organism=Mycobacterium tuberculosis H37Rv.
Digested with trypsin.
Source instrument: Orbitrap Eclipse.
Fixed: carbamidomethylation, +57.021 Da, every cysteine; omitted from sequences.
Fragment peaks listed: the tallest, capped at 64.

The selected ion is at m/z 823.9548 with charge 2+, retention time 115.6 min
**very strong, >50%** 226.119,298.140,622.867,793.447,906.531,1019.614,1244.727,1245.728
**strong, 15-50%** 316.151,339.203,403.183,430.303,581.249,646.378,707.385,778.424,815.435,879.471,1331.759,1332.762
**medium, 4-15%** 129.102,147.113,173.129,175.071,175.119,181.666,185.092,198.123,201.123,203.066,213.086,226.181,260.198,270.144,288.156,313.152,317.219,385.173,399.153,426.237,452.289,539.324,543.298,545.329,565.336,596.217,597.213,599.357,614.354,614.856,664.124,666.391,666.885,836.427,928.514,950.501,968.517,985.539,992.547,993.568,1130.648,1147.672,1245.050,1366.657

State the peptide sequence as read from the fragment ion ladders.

In neutral form, the 2+ precursor at m/z 823.9548 has a mass of 1645.895 Da.

The y-ion series, read from the C-terminus, with a start of 19.018 (water plus a proton):
y1 147.113: +128.095 = K
y2 260.198: +113.085 = L/I
y3 317.219: +57.021 = G
y4 430.303: +113.084 = L/I
y5 545.329: +115.026 = D
y6 646.378: +101.049 = T
y7 793.447: +147.069 = F
y8 906.531: +113.084 = L/I
y9 1019.614: +113.083 = L/I
y10 1147.672: +128.058 = Q
y11 1244.727: +97.055 = P
y12 1331.759: +87.032 = S
MH+ minus the last y ion: 315.14 = an open gap

The b ladder begins at 1.007 (a proton) and is read from the N-terminus:
b2 203.066: +202.059 = a gap consistent with A + M, or D + S
b3 316.151: +113.085 = L/I
b4 403.183: +87.032 = S

The steps fix <202.059>LSPQLLFTDLGLK, where a mass stands for residues that they leave open. Each L may be isoleucine.

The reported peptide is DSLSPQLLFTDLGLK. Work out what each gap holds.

202.059 = DS (calculated 202.059)
Peptide mass: 1645.893 Da (calculated).

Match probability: 99%
Peaks accounted for:
y1 147.113
y2 260.198
y3 317.219
y4 430.303
y5 545.329
y6 646.378
y7 793.447
y8 906.531
y9 1019.614
y10 1147.672
y11 1244.727
y11++ 622.867
y12 1331.759
b2 203.066
b3 316.151
b4 403.183
y1-H2O 129.102
y10-NH3 1130.648
y10-H2O++ 565.336
y11-NH3++ 614.354
b3-H2O 298.140
b4-H2O 385.173
a2 175.071
a3 288.156
precursor-NH3++ 815.435
internal SL-CO 173.129
internal SP 185.092
internal PQ-CO 198.123
internal SL 201.123
internal PQ 226.119
internal SPQ 313.152
internal PQL 339.203
internal LSPQ 426.237
internal PQLL 452.289
internal PQLLF 599.357
y11-NH3++ iso1 614.856
y11 iso1 1245.728
y12 iso1 1332.762